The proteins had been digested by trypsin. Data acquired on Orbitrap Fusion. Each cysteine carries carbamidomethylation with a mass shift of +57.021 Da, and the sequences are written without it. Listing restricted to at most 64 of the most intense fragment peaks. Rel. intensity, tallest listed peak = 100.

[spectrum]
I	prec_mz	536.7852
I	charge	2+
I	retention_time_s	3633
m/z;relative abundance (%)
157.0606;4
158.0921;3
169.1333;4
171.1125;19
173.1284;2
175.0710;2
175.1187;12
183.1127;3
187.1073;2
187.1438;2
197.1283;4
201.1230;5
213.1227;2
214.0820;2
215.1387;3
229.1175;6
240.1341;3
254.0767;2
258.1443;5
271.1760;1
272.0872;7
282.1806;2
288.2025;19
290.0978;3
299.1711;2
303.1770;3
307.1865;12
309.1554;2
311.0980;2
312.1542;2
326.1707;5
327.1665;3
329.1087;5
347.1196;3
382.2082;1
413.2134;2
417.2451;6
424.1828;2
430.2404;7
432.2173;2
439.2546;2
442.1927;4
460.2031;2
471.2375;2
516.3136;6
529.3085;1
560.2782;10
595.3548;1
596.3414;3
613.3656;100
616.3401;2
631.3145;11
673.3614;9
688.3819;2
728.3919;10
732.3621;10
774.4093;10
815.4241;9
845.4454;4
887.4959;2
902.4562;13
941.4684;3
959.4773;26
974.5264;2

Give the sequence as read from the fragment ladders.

Precursor record: m/z 536.7852 | charge 2+ | neutral mass 1071.556 Da.

y series from the C-terminal end, starting value H2O + H+ (19.018):
y1 175.1187: +156.1009 = R
y2 288.2025: +113.0838 = L/I
y3 417.2451: +129.0426 = E
y4 516.3136: +99.0685 = V
y5 613.3656: +97.0520 = P
y6 728.3919: +115.0263 = D
y7 815.4241: +87.0322 = S
y8 902.4562: +87.0321 = S
y9 959.4773: +57.0211 = G
End of the y ladder to MH+: 113.09 = L/I

Starting from a proton (1.007), the b series reads from the N-terminus:
b2 171.1125: +170.1052 = a gap that fits A + V, or G + L/I (order open)
b3 258.1443: +87.0318 = S
b5 460.2031: +202.0588 = a gap that fits A + M, or D + S (order open)

Peptide: LGSSDPVELR | calculated mass: 1071.556 Da. The masses do not tell L from I, so that choice is not read from the ladders.

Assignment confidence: 99%
Annotation:
- 157.0606: SS-18 internal
- 158.0921: y1-17
- 169.1333: PV-28 internal
- 171.1125: b2
- 175.0710: SS internal
- 175.1187: y1
- 197.1283: PV internal
- 201.1230: VE-28 internal
- 229.1175: VE internal
- 240.1341: b3-18
- 258.1443: b3
- 271.1760: y2-17
- 272.0872: SSD-18 internal
- 288.2025: y2
- 290.0978: SSD internal
- 307.1865: y5^2
- 312.1542: DPV internal
- 326.1707: PVE internal
- 327.1665: b4-18
- 347.1196: GSSD internal
- 417.2451: y3
- 439.2546: PVEL internal
- 442.1927: b5-18
- 460.2031: b5
- 471.2375: y9-18^2
- 516.3136: y4
- 595.3548: y5-18
- 596.3414: y5-17
- 613.3656: y5
- 728.3919: y6
- 815.4241: y7
- 902.4562: y8
- 941.4684: y9-18
- 959.4773: y9